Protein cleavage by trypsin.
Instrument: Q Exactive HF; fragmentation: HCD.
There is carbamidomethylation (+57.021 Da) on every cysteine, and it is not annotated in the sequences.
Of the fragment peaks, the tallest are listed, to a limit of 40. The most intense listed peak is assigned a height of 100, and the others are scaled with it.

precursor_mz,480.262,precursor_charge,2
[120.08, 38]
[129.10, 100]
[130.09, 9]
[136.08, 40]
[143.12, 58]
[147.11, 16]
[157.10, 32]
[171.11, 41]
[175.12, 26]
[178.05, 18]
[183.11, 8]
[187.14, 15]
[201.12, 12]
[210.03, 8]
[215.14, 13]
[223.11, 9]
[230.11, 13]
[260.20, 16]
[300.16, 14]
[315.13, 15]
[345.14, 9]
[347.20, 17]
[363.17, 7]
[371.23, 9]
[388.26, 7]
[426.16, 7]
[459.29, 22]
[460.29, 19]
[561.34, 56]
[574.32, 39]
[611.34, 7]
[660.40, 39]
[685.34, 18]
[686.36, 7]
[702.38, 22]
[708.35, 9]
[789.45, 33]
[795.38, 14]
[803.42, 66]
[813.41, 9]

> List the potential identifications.
(+43.01)-ITQDAQLK
Assignment confidence: very likely, 90%

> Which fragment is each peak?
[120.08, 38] ?
[129.10, 100] a1
[130.09, 9] y1-NH3
[136.08, 40] ?
[143.12, 58] ?
[147.11, 16] y1
[157.10, 32] b1
[171.11, 41] ?
[175.12, 26] ?
[178.05, 18] ?
[183.11, 8] ?
[187.14, 15] ?
[201.12, 12] ?
[210.03, 8] ?
[215.14, 13] ?
[223.11, 9] ?
[230.11, 13] ?
[260.20, 16] y2
[300.16, 14] ?
[315.13, 15] QDA internal
[345.14, 9] TQD internal
[347.20, 17] ?
[363.17, 7] ?
[371.23, 9] y3-NH3
[388.26, 7] y3
[426.16, 7] ?
[459.29, 22] y4
[460.29, 19] ?
[561.34, 56] ?
[574.32, 39] y5
[611.34, 7] ?
[660.40, 39] ?
[685.34, 18] ?
[686.36, 7] ?
[702.38, 22] y6
[708.35, 9] ?
[789.45, 33] ?
[795.38, 14] ?
[803.42, 66] y7
[813.41, 9] b7

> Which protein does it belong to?
Corticosteroid-binding globulin (SERPINA6, P08185), residues 334 to 341.

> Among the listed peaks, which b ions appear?
b1 and b7.

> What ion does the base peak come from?
The ion a1 gives the peak at m/z 129.10; it corresponds to the first residue (I), charge 1+, minus CO.

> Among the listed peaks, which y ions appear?
y1, y2, y3, y4, y5, y6 and y7.